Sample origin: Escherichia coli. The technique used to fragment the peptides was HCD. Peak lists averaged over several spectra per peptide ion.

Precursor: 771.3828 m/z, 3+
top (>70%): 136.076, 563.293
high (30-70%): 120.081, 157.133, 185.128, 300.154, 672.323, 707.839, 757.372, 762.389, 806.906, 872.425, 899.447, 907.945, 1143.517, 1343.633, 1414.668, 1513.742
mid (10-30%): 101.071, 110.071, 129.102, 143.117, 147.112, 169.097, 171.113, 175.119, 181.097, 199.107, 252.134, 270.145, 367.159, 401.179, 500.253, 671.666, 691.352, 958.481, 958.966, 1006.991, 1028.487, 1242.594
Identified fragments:
- Q immonium, 101.071
- H immonium, 110.071
- Y immonium, 136.076
- VA-CO internal, 143.117
- a2, 157.133
- VA internal, 171.113
- y1, 175.119
- PT-H2O internal, 181.097
- b2, 185.128
- PT internal, 199.107
- PTA-H2O internal, 252.134
- PTA internal, 270.145
- b3, 300.154
- PTAM internal, 401.179
- PTAMV internal, 500.253
- y4, 563.293
- y18+++, 671.666
- y11++, 672.323
- y5, 691.352
- y12++, 707.839
- y13++, 757.372
- y14++, 806.906
- y15++, 872.425
- y7, 899.447
- y16++, 907.945
- y18++, 1006.991
- y8, 1028.487
- y9, 1143.517
- y10, 1242.594
- y11, 1343.633
- y12, 1414.668
- y13, 1513.742
First choice: LADPTAMVVATVDEH(me)GQPYQR (secure)
Mods: methylation on H15
Calculated mass: 2311.1267 Da
Residues the ladder does not order: L1-A2, P4-T5, H15-G16, P18-Q20